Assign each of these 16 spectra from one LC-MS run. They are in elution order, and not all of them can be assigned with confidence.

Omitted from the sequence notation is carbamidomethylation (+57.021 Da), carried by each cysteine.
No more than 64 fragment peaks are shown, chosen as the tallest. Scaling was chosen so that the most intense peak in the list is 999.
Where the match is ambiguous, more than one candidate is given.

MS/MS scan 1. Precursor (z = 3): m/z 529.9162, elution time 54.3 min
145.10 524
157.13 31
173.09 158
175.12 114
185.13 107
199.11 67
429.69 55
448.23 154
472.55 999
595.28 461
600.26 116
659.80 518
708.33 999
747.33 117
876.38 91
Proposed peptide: TAPENRPMQDAAMR
ID confidence: 90%
Protein match: Periplasmic beta-glucosidase (bglX, Q88N13)
Protein positions: 81-94
Species: Pseudomonas putida
Interpreted peaks:
708.33	y12^2
472.55	y12^3
145.10	a2
659.80	y11^2
595.28	y10^2
173.09	b2
448.23	y4
175.12	y1

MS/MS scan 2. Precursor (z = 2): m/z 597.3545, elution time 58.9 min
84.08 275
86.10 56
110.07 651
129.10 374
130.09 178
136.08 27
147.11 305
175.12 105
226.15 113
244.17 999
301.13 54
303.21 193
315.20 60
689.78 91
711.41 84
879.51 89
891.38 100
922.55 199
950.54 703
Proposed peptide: RLSPGISPAAPK
ID confidence: 90%
Protein match: Mannosyltransferase (PP_1780, Q88LZ6)
Protein positions: 1202-1213
Species: Pseudomonas putida
Interpreted peaks:
244.17	y2
950.54	b10
129.10	y1-H2O
147.11	y1
84.08	Imm-K-NH3
922.55	a10
130.09	y1-NH3
226.15	y2-H2O
879.51	b9
711.41	b7
315.20	y3
86.10	Imm-L/I

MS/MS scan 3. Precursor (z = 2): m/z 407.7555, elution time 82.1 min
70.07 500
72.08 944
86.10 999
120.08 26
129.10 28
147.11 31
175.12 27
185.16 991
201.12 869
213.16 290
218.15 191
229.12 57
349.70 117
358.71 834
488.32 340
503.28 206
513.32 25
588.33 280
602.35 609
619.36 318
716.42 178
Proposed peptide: VIVGLDAK
ID confidence: 80%
Other candidates: something else - 20%
Interpreted peaks:
86.10	Imm-L/I
185.16	a2
72.08	Imm-V
602.35	y6
213.16	b2
503.28	y5
218.15	y2
229.12	LD internal
147.11	y1
129.10	y1-H2O

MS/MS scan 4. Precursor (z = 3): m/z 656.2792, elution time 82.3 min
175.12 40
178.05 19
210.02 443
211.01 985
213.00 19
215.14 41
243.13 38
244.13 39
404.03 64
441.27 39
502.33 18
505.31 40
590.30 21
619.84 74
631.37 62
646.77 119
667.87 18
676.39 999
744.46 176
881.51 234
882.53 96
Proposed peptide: no peptide assigned

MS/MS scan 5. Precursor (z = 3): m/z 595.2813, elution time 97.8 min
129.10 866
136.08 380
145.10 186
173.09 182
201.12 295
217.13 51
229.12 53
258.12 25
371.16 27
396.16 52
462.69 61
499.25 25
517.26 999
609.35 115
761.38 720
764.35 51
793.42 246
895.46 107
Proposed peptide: TAGKDYQCVPFPGTDK
ID confidence: 90%
Protein match: Mannose/glucose ABC transporter, glucose-binding periplasmic protein (gtsA, Q88P38)
Protein positions: 284-299
Species: Pseudomonas putida
Interpreted peaks:
517.26	y5
129.10	y1-H2O
761.38	y7
136.08	Imm-Y
145.10	a2
173.09	b2
462.69	b8^2
764.35	b7
371.16	PGTD internal
499.25	y5-H2O

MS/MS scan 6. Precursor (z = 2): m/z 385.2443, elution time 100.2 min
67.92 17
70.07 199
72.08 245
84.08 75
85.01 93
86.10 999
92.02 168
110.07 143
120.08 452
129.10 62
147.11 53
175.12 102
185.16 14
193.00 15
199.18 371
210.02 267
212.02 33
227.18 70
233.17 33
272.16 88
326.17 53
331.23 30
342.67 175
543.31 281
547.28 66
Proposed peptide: unknown

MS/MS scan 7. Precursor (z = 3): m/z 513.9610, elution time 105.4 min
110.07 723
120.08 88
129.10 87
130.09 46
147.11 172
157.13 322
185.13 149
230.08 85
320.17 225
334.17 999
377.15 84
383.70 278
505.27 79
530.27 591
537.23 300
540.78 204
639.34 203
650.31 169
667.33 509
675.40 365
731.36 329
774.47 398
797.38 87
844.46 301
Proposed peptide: REIMHVVSGALTVK
ID confidence: 99%
Protein match: Pyrimidine/purine nucleoside phosphorylase (ppnP, Q88F51)
Protein positions: 41-54
Species: Pseudomonas putida
Interpreted peaks:
334.17	b5^2
110.07	Imm-H
530.27	b4
667.33	b5
774.47	y8
675.40	y7
157.13	AL-CO internal
383.70	b6^2
540.78	b10^2
639.34	b12-NH3^2
147.11	y1
650.31	b5-NH3
185.13	AL internal
129.10	y1-H2O
505.27	b9^2
130.09	y1-NH3

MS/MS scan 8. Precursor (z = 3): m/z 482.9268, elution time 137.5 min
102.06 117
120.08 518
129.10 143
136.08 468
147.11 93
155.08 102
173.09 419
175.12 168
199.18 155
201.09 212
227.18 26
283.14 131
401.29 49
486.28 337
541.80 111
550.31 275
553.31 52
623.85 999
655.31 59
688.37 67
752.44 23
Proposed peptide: AEFQGIERDIIR
ID confidence: 95%
Protein match: Flavohemoglobin expression-modulating QEGLA motif protein (PP_1499, Q88MS0)
Protein positions: 85-96
Species: Pseudomonas putida
Interpreted peaks:
623.85	y10^2
120.08	Imm-F
173.09	a2
486.28	y8^2
550.31	y9^2
201.09	b2
175.12	y1
199.18	II-CO internal
102.06	Imm-E
541.80	y9-NH3^2
688.37	y11^2
401.29	y3
227.18	II internal

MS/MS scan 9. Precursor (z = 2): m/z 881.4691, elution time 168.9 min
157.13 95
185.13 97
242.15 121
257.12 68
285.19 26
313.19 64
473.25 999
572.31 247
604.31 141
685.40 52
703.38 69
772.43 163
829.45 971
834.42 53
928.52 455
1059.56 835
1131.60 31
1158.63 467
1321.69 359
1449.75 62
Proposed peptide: ALGAQYVMVGSIVPSGGR
ID confidence: 99%
Protein match: Tol-Pal system protein TolB (tolB, P0A173)
Protein positions: 94-111
Species: Pseudomonas putida
Interpreted peaks:
473.25	y5
829.45	y9
1059.56	y11
1158.63	y12
928.52	y10
1321.69	y13
572.31	y6
772.43	y8
604.31	b6
242.15	b3
185.13	b2
157.13	a2
703.38	b7
257.12	GAQ internal
313.19	b4
1449.75	y14
834.42	b8
685.40	y7
285.19	a4

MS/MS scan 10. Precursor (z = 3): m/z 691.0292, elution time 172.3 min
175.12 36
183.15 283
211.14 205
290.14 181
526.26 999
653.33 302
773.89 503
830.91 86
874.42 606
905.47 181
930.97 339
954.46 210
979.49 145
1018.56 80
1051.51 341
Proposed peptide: IPLSNPAAIEMAEQAGFRR
ID confidence: 90%
Protein match: Thymidylate synthase (thyA, Q88CN9)
Protein positions: 119-137
Species: Pseudomonas putida
Interpreted peaks:
874.42	y16^2
773.89	y14^2
930.97	y17^2
653.33	y18^3
183.15	a2
211.14	b2
979.49	y18^2
830.91	y15^2
175.12	y1

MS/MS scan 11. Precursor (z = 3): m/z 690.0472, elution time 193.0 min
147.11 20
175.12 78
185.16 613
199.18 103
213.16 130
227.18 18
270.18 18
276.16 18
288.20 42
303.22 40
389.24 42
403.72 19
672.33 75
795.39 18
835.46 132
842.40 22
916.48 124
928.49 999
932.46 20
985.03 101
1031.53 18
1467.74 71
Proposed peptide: VIGEGEQARVEVALLDLEK
ID confidence: 90%
Protein match: InaA protein (PP_0904, Q88PE6)
Protein positions: 167-185
Species: Pseudomonas putida
Interpreted peaks:
928.49	y17^2
185.16	a2
835.46	y15^2
213.16	b2
199.18	LL-CO internal
985.03	y18^2
389.24	y3
147.11	y1
227.18	LL internal
270.18	b3
276.16	y2

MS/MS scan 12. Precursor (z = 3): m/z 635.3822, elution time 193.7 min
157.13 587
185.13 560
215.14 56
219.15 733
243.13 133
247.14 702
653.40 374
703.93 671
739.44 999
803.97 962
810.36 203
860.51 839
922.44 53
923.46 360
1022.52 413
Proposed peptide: ALLEATGLRLPLEAAPIR
ID confidence: 90%
Protein match: Phosphoenolpyruvate carboxylase (ppc, Q88MR4)
Protein positions: 226-243
Species: Pseudomonas putida
Interpreted peaks:
739.44	y14^2
803.97	y15^2
860.51	y16^2
703.93	y13^2
157.13	a2
185.13	b2
653.40	y12^2
243.13	LE internal
215.14	LE-CO internal

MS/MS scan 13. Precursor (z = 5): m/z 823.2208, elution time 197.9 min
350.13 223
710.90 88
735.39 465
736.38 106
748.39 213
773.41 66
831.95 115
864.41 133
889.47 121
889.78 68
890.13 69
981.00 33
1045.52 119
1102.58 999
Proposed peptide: not identified

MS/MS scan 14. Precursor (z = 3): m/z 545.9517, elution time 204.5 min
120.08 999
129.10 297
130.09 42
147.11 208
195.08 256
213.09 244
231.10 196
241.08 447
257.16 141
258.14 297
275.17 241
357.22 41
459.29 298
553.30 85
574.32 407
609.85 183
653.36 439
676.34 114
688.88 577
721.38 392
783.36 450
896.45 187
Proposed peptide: no confident match

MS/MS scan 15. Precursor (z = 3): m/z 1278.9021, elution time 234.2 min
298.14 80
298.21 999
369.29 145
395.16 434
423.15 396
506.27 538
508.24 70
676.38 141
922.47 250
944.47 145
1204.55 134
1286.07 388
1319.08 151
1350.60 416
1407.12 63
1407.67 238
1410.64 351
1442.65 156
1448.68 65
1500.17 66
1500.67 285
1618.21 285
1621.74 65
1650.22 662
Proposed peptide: GSDYIGDQDAIEYM(ox)CQEGPAAVFELDHMGLPFSR
ID confidence: 90%
Protein match: Succinate dehydrogenase flavoprotein subunit (sdhA, Q88FA7)
Protein positions: 77-110
Species: Pseudomonas putida
Interpreted peaks:
1650.22	y29^2
506.27	y4
395.16	a4
1350.60	y23^2
423.15	b4
1286.07	y22^2
922.47	y17^2
1442.65	y25^2
944.47	y8
676.38	y6
1204.55	y21^2
1500.17	y26^2
1448.68	y12
1407.12	y24^2

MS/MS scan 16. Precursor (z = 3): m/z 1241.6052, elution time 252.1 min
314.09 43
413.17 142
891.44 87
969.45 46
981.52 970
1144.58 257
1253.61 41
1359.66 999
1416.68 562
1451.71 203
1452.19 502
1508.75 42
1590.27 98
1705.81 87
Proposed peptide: unassigned

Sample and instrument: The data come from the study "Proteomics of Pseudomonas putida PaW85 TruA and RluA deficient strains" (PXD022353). Sample organism: Pseudomonas putida KT2440. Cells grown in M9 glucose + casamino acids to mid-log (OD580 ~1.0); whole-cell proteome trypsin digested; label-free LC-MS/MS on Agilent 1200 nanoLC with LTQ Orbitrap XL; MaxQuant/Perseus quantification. Sample details: strain: PaW85 (KT2440 isogenic); material: whole cells; genotype: wild type; medium: M9 glucose + casamino acids; time: mid-log phase. Digestion enzyme: trypsin. Mass spectrometer used: LTQ Orbitrap XL.